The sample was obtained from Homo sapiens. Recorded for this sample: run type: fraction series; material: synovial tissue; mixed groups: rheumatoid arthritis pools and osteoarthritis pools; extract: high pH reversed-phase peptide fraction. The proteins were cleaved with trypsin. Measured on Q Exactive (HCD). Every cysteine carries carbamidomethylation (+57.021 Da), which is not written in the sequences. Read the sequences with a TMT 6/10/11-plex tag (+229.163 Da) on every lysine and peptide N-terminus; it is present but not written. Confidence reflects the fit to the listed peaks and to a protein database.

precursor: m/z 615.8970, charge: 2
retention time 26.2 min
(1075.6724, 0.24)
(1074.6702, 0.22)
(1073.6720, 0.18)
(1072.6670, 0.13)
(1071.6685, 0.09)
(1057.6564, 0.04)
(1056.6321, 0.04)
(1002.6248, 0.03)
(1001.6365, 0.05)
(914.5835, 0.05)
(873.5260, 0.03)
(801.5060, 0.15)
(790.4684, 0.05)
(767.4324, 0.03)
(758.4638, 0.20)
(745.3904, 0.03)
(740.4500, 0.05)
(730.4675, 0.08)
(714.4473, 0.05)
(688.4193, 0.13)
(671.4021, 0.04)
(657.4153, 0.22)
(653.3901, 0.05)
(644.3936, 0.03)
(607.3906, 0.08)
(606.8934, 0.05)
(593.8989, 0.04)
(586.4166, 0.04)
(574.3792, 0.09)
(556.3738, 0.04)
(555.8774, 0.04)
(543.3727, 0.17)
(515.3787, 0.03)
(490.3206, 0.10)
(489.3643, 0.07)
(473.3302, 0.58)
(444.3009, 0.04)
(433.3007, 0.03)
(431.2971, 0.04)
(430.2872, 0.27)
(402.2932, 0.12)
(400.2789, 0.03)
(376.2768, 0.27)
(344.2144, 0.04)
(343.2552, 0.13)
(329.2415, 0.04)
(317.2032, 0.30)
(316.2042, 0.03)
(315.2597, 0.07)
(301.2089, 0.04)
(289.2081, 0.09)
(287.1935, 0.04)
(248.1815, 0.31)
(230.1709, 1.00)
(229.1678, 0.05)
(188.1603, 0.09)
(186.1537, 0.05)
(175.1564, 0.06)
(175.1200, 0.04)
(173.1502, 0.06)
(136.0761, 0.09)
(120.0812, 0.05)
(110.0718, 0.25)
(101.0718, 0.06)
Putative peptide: SILNTPK (99%)
Modifications: only the fixed ones
Calculated mass: 1229.7749 Da
Precursor mass error: +3.7 ppm
Intensity explained: 54%
Bonds covered: 6 of 6
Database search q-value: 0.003
Fragment matches:
376.2768  y1
473.3302  y2
574.3792  y3
688.4193  y4
801.5060  y5
914.5835  y6
317.2032  b1
430.2872  b2
543.3727  b3
657.4153  b4
758.4638  b5
740.4500  b5-H2O
289.2081  a1
402.2932  a2
515.3787  a3
730.4675  a5
606.8934  precursor-H2O^2
230.1709  tag ion
607.3906  precursor-H2O^2 M+1